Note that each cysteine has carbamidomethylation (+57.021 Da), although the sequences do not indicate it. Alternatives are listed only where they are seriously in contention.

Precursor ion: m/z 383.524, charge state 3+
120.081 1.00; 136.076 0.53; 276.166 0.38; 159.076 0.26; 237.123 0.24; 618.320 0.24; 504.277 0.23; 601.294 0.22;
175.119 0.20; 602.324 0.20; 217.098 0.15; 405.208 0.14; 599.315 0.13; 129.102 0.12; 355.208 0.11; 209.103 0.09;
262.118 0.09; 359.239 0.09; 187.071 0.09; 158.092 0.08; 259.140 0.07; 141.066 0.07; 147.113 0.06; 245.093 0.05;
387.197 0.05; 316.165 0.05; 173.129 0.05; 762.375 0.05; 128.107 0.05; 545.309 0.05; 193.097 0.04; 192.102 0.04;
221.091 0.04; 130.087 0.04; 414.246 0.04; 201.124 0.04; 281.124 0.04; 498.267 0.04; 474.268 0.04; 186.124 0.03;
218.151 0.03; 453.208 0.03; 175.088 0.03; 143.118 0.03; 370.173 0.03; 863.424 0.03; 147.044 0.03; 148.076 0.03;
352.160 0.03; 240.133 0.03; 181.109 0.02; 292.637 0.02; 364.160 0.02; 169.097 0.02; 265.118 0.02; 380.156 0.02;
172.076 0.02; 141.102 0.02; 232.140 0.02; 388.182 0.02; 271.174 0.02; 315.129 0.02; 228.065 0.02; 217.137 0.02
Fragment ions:
y1-H2O	129.10
y1-NH3	130.09
imm(Y)	136.08
y1	147.11
a2	159.08
b2	187.07
y2-NH3	201.12
y2	218.15
internal E[Methyl]HA	352.16
y3	355.21
internal TE[Methyl]HA	453.21
y4	498.27
y5	599.32
y6	762.38
y7	863.42
Sequences that fit:
1. DAVTYTE[Methyl]HAK (leaning, 75%)
Precursor neutral mass: 1147.550 Da

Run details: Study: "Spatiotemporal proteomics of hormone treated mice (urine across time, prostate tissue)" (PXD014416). Sample organism: Mus musculus. Digestion enzyme: trypsin. Spectra were recorded on Q Exactive using HCD fragmentation.